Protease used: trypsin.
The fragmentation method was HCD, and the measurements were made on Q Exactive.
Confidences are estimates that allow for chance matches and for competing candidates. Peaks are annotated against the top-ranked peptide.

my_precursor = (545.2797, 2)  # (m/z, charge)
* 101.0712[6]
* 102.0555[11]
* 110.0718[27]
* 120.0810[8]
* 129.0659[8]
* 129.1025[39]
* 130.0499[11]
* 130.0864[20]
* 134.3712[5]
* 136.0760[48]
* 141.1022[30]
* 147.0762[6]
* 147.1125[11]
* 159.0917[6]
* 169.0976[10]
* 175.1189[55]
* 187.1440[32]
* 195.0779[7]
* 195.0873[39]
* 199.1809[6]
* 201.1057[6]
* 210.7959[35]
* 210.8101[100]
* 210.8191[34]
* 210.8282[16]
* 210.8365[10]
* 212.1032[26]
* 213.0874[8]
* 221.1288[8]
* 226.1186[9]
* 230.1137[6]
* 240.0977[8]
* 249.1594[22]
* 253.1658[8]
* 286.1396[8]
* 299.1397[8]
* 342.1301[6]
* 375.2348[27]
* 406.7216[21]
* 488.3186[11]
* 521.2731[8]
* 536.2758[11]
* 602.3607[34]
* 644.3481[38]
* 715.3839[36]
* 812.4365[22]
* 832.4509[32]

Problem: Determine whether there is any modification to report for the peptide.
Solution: No modifications to list.

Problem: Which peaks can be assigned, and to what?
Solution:
175.1189,y1
375.2348,y3
488.3186,y4
602.3607,y5
832.4509,y7
240.0977,b2-H2O
342.1301,b3-NH3
101.0712,a1
230.1137,a2
536.2758,precursor-H2O^2
102.0555,imm. E

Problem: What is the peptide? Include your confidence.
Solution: QETENISIR
Confidence: secure, 99%

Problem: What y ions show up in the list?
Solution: y1, y3, y4, y5 and y7.

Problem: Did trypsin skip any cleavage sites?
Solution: No missed sites.